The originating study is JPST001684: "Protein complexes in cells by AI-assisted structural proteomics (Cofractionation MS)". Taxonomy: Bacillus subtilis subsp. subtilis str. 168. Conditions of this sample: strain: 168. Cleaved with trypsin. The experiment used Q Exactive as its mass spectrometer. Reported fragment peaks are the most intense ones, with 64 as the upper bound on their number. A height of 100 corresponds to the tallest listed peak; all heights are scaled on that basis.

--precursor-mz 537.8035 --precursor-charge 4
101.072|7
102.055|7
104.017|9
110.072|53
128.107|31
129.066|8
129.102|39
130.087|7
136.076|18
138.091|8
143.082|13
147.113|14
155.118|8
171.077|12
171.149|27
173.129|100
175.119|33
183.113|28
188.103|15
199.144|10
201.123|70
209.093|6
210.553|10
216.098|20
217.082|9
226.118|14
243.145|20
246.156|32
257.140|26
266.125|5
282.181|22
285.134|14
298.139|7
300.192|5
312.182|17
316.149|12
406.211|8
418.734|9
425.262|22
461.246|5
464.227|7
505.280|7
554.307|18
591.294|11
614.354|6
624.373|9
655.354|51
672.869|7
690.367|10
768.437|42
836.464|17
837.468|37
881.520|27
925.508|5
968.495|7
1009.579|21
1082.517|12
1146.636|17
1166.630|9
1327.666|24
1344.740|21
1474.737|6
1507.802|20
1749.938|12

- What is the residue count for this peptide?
  Residue count: 18.

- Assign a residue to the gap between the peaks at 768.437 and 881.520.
  The interval measures 113.083 and matches leucine or isoleucine (L/I), residue mass 113.084.

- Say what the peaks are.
  173.13	a2
201.12	b2
110.07	imm H
655.35	y5
768.44	y6
175.12	y1
183.11	b2-H2O
881.52	y7
171.15	VV-CO internal
282.18	b3-H2O
425.26	y3
1344.74	y11
1009.58	y8
1507.80	y12
243.15	NK internal
554.31	y4
136.08	imm Y
312.18	y2
1146.64	y9
1749.94	y14
199.14	VV internal
624.37	b6-NH3
406.21	NKY internal
672.87	y11++
102.06	imm E
464.23	PTHQ internal
505.28	VNKY internal
101.07	imm Q
266.13	HQ internal
300.19	b3

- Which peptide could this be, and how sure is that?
  VTVVNKYPTHQIITELHR - very high